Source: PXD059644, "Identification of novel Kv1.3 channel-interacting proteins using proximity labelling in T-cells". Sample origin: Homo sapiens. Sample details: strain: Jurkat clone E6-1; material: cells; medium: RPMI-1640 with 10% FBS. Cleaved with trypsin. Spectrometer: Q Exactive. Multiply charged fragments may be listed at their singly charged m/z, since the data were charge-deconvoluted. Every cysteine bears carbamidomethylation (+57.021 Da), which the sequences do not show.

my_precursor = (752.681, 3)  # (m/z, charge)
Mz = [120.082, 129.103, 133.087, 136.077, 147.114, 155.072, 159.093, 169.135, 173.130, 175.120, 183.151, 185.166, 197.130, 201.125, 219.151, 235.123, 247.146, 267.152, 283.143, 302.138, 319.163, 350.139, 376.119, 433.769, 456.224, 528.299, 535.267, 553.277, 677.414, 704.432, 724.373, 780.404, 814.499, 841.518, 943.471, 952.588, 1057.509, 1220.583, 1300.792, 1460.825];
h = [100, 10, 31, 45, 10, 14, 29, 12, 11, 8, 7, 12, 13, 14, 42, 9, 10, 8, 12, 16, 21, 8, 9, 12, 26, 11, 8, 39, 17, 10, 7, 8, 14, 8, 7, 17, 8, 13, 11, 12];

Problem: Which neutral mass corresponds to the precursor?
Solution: Take the m/z, subtract 1.00728, multiply what remains by 3, and you get 2255.021 Da.

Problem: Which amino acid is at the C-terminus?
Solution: K, that is, lysine.

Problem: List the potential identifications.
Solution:
- VFSDVMEDLYNYINPHN(deam)GK, 0.90

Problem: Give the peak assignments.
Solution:
120.082 → immonium F
129.103 → y1-H2O
136.077 → immonium Y
147.114 → y1
219.151 → a2
247.146 → b2
302.138 → y3-NH3
319.163 → y3
350.139 → int. FSD
376.119 → int. MED
456.224 → y4
553.277 → y5
780.404 → y7
943.471 → y8
1057.509 → y9
1220.583 → y10

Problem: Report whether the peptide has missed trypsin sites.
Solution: Zero missed sites.

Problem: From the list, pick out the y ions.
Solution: y1, y3, y4, y5, y7, y8, y9 and y10.

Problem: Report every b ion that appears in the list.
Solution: b2.

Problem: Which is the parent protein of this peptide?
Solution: Ribonucleoside-diphosphate reductase large subunit (RRM1, P23921), residues 93 to 111.